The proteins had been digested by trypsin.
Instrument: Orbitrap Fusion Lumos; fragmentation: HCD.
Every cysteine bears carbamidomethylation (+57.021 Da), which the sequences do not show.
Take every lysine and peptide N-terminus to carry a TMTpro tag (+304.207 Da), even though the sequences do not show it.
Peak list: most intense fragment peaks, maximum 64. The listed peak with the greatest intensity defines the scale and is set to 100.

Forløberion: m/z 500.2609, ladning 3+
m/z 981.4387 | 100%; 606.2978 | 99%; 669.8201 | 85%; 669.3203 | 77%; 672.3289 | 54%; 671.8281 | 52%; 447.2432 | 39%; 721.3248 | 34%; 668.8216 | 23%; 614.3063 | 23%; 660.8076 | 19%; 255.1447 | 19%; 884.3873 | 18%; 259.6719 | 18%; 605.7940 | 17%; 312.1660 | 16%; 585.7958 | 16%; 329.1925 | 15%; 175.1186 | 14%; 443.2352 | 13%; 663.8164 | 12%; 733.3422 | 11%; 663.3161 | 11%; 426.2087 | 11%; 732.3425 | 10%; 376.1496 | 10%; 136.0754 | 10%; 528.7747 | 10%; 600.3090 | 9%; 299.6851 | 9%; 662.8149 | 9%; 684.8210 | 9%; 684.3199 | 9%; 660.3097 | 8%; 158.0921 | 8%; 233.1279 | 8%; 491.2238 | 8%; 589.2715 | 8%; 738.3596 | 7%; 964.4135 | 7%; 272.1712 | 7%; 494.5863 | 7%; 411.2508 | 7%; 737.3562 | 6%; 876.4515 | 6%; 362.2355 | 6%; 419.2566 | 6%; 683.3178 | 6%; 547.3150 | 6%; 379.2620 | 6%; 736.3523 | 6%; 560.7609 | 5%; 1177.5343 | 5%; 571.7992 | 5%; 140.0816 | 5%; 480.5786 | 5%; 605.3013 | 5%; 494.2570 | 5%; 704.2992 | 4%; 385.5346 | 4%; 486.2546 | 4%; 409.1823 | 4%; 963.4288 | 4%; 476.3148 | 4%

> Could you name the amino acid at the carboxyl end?
Arginine (R).

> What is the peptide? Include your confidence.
{"GRPYDYNGPR": 0.99}

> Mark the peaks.
| m/z | ion |
|---|---|
| 136.0754 | imm(Y) |
| 158.0921 | y(1)-NH3 |
| 175.1186 | y(1) |
| 255.1447 | y(2)-NH3 |
| 259.6719 | b(2)++ |
| 272.1712 | y(2) |
| 299.6851 | b(3)-NH3++ |
| 312.1660 | y(3)-NH3 |
| 329.1925 | y(3) |
| 362.2355 | b(1) |
| 376.1496 | internal PYD |
| 426.2087 | y(4)-NH3 |
| 443.2352 | y(4) |
| 447.2432 | b(5)++ |
| 491.2238 | y(8)++ |
| 494.2570 | prec-H2O+++ |
| 494.5863 | prec-NH3+++ |
| 528.7747 | b(6)++ |
| 560.7609 | y(9)-NH3++ |
| 585.7958 | b(7)++ |
| 589.2715 | y(5)-NH3 |
| 605.3013 | b(8)-H2O++ |
| 605.7940 | b(8)-NH3++ |
| 606.2978 | y(5) |
| 614.3063 | b(8)++ |
| 704.2992 | y(6)-NH3 |
| 721.3248 | y(6) |
| 876.4515 | b(5)-NH3 |
| 884.3873 | y(7) |
| 963.4288 | y(8)-H2O |
| 964.4135 | y(8)-NH3 |
| 981.4387 | y(8) |

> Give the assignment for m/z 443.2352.
The peak at m/z 443.2352 belongs to y(4), i.e. the last 4 residues (NGPR), charge 1+.

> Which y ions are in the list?
y1, y2, y3, y4, y5, y6, y7 and y8.

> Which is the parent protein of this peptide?
Protein disulfide-isomerase A4 (PDIA4, P13667), residues 261 to 270.